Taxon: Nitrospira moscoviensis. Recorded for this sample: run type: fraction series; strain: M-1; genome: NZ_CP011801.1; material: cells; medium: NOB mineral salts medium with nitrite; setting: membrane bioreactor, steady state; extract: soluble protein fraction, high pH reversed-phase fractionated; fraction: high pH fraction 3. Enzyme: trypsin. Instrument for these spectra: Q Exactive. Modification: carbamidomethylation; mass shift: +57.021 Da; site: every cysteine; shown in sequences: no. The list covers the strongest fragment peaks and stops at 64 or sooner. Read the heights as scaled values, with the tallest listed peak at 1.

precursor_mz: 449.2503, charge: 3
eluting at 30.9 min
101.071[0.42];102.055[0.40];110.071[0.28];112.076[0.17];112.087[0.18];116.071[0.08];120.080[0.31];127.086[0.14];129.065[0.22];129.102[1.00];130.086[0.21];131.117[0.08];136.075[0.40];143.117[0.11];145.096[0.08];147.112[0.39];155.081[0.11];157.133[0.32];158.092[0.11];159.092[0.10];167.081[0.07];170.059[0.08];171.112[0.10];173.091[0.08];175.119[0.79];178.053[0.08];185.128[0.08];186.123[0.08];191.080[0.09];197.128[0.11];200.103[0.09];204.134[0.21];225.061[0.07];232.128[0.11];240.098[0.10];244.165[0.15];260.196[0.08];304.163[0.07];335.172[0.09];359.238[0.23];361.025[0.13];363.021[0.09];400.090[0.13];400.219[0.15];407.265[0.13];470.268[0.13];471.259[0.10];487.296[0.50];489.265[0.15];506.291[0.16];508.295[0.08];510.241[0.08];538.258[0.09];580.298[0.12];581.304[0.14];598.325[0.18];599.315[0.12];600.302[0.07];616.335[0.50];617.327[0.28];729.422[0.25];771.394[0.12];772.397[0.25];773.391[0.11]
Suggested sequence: KTSTAQLEQALR [high, 99%]
Modified residues: none; Calculated mass: 1344.7361 Da; Error: -5.2 ppm; Intensity explained: 39%; Bonds covered: 7 of 11; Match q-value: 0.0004; Protein match: ANTAR domain-containing protein (NITMOv2_1249, A0A0K2GAP7); Organism: Nitrospira moscoviensis; Residues whose order the peaks leave open: K1-S3, T4-A5, A10-L11
Peak assignments:
101.071[0.42] (immonium Q);102.055[0.40] (immonium E);110.071[0.28] (unassigned);112.076[0.17] (unassigned);112.087[0.18] (immonium R-NH3);116.071[0.08] (unassigned);120.080[0.31] (unassigned);127.086[0.14] (unassigned);129.065[0.22] (unassigned);129.102[1.00] (unassigned);130.086[0.21] (unassigned);131.117[0.08] (unassigned);136.075[0.40] (unassigned);143.117[0.11] (unassigned);145.096[0.08] (unassigned);147.112[0.39] (unassigned);155.081[0.11] (unassigned);157.133[0.32] (unassigned);158.092[0.11] (y1-NH3);159.092[0.10] (b3^2);167.081[0.07] (unassigned);170.059[0.08] (unassigned);171.112[0.10] (unassigned);173.091[0.08] (unassigned);175.119[0.79] (y1);178.053[0.08] (unassigned);185.128[0.08] (unassigned);186.123[0.08] (unassigned);191.080[0.09] (unassigned);197.128[0.11] (unassigned);200.103[0.09] (unassigned);204.134[0.21] (unassigned);225.061[0.07] (unassigned);232.128[0.11] (unassigned);240.098[0.10] (unassigned);244.165[0.15] (unassigned);260.196[0.08] (unassigned);304.163[0.07] (unassigned);335.172[0.09] (unassigned);359.238[0.23] (y3);361.025[0.13] (unassigned);363.021[0.09] (unassigned);400.090[0.13] (unassigned);400.219[0.15] (b4-H2O);407.265[0.13] (unassigned);470.268[0.13] (y4-NH3);471.259[0.10] (b5-H2O);487.296[0.50] (y4);489.265[0.15] (b5);506.291[0.16] (unassigned);508.295[0.08] (unassigned);510.241[0.08] (unassigned);538.258[0.09] (unassigned);580.298[0.12] (unassigned);581.304[0.14] (unassigned);598.325[0.18] (y5-H2O);599.315[0.12] (b6-H2O);600.302[0.07] (b6-NH3);616.335[0.50] (y5);617.327[0.28] (b6);729.422[0.25] (y6);771.394[0.12] (unassigned);772.397[0.25] (unassigned);773.391[0.11] (unassigned)